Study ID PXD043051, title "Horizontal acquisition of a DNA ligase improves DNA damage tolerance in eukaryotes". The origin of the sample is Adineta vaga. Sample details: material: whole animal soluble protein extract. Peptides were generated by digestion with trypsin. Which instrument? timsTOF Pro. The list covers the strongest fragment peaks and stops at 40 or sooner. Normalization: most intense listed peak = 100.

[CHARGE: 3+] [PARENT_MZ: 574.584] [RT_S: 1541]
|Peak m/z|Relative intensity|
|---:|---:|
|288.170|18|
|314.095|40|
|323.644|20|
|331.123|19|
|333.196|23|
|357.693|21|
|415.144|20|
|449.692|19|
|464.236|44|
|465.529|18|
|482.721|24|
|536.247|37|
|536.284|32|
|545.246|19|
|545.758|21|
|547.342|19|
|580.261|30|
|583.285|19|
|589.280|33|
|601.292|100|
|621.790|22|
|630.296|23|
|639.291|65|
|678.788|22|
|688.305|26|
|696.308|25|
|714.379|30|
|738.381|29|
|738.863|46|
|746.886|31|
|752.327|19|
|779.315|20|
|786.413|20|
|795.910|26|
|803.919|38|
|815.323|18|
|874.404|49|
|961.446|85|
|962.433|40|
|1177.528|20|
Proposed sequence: SNENTSQSC[Carbamidomethyl]IHMWK
Estimated confidence: high, 99%
Mods: carbamidomethylation on C9; Elemental formula: C70H108N22O25S2; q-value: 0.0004; Order not fixed by the main ion series: S1-E3, T5-S6, W13-K14
What each peak is: y2 = 333.196 | y3 = 464.236 | y4 = 601.292 | y5 = 714.379 | y5++ = 357.693 | y6 = 874.404 | y7 = 961.446 | y8++ = 545.246 | y10++ = 639.291 | y11++ = 696.308 | b3 = 331.123 | y4-H2O = 583.285 | y8-H2O++ = 536.247 | y9-NH3++ = 580.261 | y10-H2O++ = 630.296 | y12-NH3++ = 752.327 | b3-NH3 = 314.095 | b13-H2O++ = 779.315